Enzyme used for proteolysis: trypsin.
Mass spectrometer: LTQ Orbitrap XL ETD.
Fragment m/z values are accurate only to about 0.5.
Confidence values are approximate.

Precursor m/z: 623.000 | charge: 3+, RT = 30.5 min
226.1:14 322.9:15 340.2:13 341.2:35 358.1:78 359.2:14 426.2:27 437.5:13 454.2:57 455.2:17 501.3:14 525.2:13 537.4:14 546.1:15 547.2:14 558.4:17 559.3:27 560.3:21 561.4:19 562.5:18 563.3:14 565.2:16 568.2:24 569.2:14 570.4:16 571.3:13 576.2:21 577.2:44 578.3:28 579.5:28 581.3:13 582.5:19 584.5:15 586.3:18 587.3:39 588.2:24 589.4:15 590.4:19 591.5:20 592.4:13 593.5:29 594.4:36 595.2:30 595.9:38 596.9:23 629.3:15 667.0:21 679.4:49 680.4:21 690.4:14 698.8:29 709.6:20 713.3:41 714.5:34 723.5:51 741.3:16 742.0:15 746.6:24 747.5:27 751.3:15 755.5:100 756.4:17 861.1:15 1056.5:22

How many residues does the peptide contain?
Peptide length = 17 residues.

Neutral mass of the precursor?
A neutral mass of 1865.978 Da follows from (m/z − 1.00728) × 3.

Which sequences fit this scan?
RPSIPKPSNNM[Oxidation]SAIPNK
Reliability: 0.99
Could also be: n/a

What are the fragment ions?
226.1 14 a2
322.9 15 ?
340.2 13 y3-H2O or b6++
341.2 35 b3
358.1 78 y3
359.2 14 y3 isotope
426.2 27 ?
437.5 13 ?
454.2 57 b4
455.2 17 b4 isotope
501.3 14 ?
525.2 13 ?
537.4 14 b10-H2O++ or y10-H2O++
546.1 15 y10++ or b10++
547.2 14 ?
558.4 17 ?
559.3 27 ?
560.3 21 ?
561.4 19 ?
562.5 18 ?
563.3 14 ?
565.2 16 ?
568.2 24 ?
569.2 14 ?
570.4 16 ?
571.3 13 ?
576.2 21 ?
577.2 44 ?
578.3 28 ?
579.5 28 ?
581.3 13 ?
582.5 19 ?
584.5 15 ?
586.3 18 ?
587.3 39 ?
588.2 24 ?
589.4 15 ?
590.4 19 ?
591.5 20 ?
592.4 13 ?
593.5 29 ?
594.4 36 ?
595.2 30 ?
595.9 38 ?
596.9 23 ?
629.3 15 y6
667.0 21 ?
679.4 49 b6
680.4 21 b6 isotope
690.4 14 ?
698.8 29 ?
709.6 20 ?
713.3 41 ?
714.5 34 ?
723.5 51 ?
741.3 16 ?
742.0 15 ?
746.6 24 ?
747.5 27 ?
751.3 15 ?
755.5 100 b14++
756.4 17 ?
861.1 15 b16++
1056.5 22 ?